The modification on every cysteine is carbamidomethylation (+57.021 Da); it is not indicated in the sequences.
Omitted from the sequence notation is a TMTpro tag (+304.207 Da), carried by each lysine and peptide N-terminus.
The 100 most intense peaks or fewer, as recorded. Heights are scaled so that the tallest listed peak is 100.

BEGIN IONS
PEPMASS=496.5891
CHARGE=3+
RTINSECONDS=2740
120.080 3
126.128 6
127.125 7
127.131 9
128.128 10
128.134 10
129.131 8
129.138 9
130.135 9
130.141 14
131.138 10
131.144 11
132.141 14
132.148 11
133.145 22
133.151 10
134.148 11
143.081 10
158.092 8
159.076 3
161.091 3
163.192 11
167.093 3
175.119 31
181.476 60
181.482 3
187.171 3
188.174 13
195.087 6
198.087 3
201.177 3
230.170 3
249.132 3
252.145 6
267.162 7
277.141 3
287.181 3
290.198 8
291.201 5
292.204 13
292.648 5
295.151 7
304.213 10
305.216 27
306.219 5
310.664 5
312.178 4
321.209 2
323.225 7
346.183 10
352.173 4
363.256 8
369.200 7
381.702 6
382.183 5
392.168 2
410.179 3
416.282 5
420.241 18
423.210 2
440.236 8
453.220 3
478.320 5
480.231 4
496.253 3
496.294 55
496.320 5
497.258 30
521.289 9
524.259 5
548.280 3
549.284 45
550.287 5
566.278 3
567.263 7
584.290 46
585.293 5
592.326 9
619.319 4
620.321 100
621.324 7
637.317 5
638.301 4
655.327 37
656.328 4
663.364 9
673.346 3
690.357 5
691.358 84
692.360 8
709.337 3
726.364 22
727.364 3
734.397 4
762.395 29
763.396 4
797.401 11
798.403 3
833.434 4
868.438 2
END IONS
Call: DEAAAAASGAGHR (confidence 0.99)
Modified residues: only the fixed ones
Elemental formula: C54[13C]7H99N19[15N]2O22
Monoisotopic mass: 1486.7449 Da
Share of listed intensity explained: 71%
From protein: Hyaluronic acid binding protein 4 (Habp4, E9QKB2)
Protein's organism: Mus musculus
Ion assignments: 126.128: reporter; 127.125: reporter; 127.131: reporter; 128.128: reporter; 128.134: reporter; 129.131: reporter; 129.138: reporter; 130.135: reporter; 130.141: reporter; 131.138: reporter; 131.144: reporter; 132.141: reporter; 132.148: reporter; 133.145: reporter; 133.151: reporter; 134.148: reporter; 143.081: int. AA; 158.092: y1-NH3+; 159.076: int. AS; 167.093: int. GH-CO; 175.119: y1+; 195.087: int. GH; 249.132: y5++; 292.648: y6++; 295.151: y2-NH3+; 305.216: tag ion; 306.219: tag ion M+1; 312.178: y2+; 352.173: y3-NH3+; 369.200: y3+; 420.241: b1+; 423.210: y4-NH3+; 440.236: y4+; 480.231: y5-NH3+; 521.289: a2+; 549.284: b2+; 550.287: b2+ M+1; 566.278: y6-H2O+; 567.263: y6-NH3+; 584.290: y6+; 585.293: y6+ M+1; 592.326: a3+; 620.321: b3+; 621.324: b3+ M+1; 637.317: y7-H2O+; 638.301: y7-NH3+; 655.327: y7+; 656.328: y7+ M+1; 663.364: a4+; 673.346: b4-H2O+; 691.358: b4+; 692.360: b4+ M+1; 709.337: y8-NH3+; 726.364: y8+; 727.364: y8+ M+1; 734.397: a5+; 762.395: b5+; 763.396: b5+ M+1; 797.401: y9+; 798.403: y9+ M+1; 833.434: b6+; 868.438: y10+

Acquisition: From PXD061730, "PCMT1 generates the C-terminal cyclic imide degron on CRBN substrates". Organisms in this study: Homo sapiens and Mus musculus. Sample details: run type: fraction series; material: hippocampus; tmt channels: wild type and Crbn knockout mice (4 each); fraction: 7. Enzyme: trypsin. Fragmentation by HCD; spectra measured on Orbitrap Eclipse.